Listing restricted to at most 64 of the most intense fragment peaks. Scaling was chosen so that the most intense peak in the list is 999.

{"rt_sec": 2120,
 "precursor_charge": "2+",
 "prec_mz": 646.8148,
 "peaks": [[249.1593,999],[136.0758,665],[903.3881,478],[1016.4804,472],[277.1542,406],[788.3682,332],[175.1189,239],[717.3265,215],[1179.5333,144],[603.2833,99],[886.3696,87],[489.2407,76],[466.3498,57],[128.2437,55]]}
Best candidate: IYIDANNNAER
Conf.: firm
Also possible: nothing close
PTMs: none
Formula: C54H85N17O20
Calculated mass: 1291.6157 Da
Explained intensity: 97%
Bond coverage: 8 of 10
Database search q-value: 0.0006
Residues whose order the peaks leave open: N8-E10
Peaks accounted for: a2 = 249.1593, immonium Y = 136.0758, y8 = 903.3881, y9 = 1016.4804, b2 = 277.1542, y7 = 788.3682, y1 = 175.1189, y6 = 717.3265, y10 = 1179.5333, y5 = 603.2833, y8-17 = 886.3696, y4 = 489.2407

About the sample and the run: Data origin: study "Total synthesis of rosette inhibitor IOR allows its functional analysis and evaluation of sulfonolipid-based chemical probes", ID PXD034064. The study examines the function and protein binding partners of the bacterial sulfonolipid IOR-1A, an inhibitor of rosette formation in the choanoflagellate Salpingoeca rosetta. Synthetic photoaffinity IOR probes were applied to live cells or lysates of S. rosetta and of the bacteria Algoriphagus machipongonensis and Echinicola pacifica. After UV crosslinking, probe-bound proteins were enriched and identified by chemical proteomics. Protein cleavage by trypsin.